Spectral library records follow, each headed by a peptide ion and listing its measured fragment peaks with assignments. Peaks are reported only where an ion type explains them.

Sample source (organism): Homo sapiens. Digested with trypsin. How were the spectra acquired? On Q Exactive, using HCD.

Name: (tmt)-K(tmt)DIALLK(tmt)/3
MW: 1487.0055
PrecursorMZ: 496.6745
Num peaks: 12
230.1699 97 tag ion
351.7307 100 b_2++
376.2752 38 y_1+
408.2724 17 b_3++
443.7910 25 b_4++
489.3593 17 y_2+
500.3328 15 b_5++
602.4434 11 y_3+
673.4802 12 y_4+
702.4538 8 b_2+
786.5635 8 y_5+
886.5750 6 b_4+
Match confidence: good
Alternative assignments: (tmt)-K(tmt)DLALLK(tmt) [speculative]

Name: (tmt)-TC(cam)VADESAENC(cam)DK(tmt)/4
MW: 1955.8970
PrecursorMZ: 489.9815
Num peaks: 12
102.0553 28 E immonium
133.0430 30 C(cam) immonium
230.1700 71 tag ion
331.2177 26 b_1+
376.2753 100 y_1+
463.2530 21 a_2+
562.3212 21 a_3+
590.3163 38 b_3+
651.3323 16 y_3+
661.3547 12 b_4+
765.3754 9 y_4+
776.3796 13 b_5+
Match confidence: firm